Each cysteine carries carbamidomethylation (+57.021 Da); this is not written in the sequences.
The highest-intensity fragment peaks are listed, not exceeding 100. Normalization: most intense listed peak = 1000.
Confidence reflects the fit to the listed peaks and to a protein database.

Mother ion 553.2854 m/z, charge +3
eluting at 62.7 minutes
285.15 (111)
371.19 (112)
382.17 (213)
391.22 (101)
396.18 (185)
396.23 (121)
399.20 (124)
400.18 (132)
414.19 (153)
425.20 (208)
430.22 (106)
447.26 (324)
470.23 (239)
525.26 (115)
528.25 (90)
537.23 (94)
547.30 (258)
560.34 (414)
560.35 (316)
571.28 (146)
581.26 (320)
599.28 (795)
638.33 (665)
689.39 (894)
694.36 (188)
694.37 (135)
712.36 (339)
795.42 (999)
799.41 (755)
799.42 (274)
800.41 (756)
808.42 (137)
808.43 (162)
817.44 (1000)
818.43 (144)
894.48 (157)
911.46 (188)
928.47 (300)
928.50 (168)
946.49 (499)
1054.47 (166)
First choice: AQAQAEIEQELNSVK
Conf.: 99%
Elemental formula: C69H116N20O27; Calculated monoisotopic mass: 1656.8319 Da; Precursor error: +1.5 ppm; Bond coverage: 9 of 14; Neutral mass: 1656.834 Da; Order taken from the database: A1-A3, N12-K15
Fragment annotation:
- int IEQ, 371.19
- b4-17, 382.17
- b4, 399.20
- int AQAE, 400.18
- y4, 447.26
- b5, 470.23
- y5, 560.34
- b6, 599.28
- y6, 689.39
- y12^2, 694.36
- b7, 712.36
- y7-17, 800.41
- y7, 817.44
- y8, 946.49

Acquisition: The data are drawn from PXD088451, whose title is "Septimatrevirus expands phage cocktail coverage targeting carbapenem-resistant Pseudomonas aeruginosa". The protease here was trypsin. Acquired on timsTOF HT.